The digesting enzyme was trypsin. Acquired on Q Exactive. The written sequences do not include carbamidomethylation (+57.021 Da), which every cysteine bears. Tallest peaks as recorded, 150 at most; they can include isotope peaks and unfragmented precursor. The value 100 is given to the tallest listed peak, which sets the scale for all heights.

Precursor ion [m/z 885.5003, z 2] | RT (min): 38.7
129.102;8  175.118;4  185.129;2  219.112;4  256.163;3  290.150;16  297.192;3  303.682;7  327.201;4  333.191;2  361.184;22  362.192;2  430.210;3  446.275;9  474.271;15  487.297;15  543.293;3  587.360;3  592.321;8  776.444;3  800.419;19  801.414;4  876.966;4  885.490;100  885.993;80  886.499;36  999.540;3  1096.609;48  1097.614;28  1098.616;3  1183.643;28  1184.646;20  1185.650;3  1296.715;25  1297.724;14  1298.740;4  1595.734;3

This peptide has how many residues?
17 residues in total.

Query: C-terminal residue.
Residue: arginine (R).

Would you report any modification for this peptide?
No modifications to list.

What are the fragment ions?
175.118 [y1 +R] | 487.297 [y4 +ALQ] | 800.419 [y7 +PTD] | 999.540 [y9 +AK] | 1096.609 [y10 +P] | 1183.643 [y11 +S] | 592.321 [y11++] | 1296.715 [y12 +L] | 776.444 [y15++ +AAI] | 219.112 [b2 +FA] | 290.150 [b3 +A] | 361.184 [b4 +A] | 474.271 [b5 +I] | 587.360 [b6 +L] | 333.191 [a4] | 446.275 [a5] | 185.129 [int. AI] | 256.163 [int. AAI] | 297.192 [int. PAK] | 327.201 [int. KPT] | 1097.614 [y10 M+1] | 1098.616 [y10 M+2] | 1184.646 [y11 M+1] | 1185.650 [y11 M+2] | 1297.724 [y12 M+1]

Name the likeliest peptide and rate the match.
FAAAILSPAKPTDALQR (99%)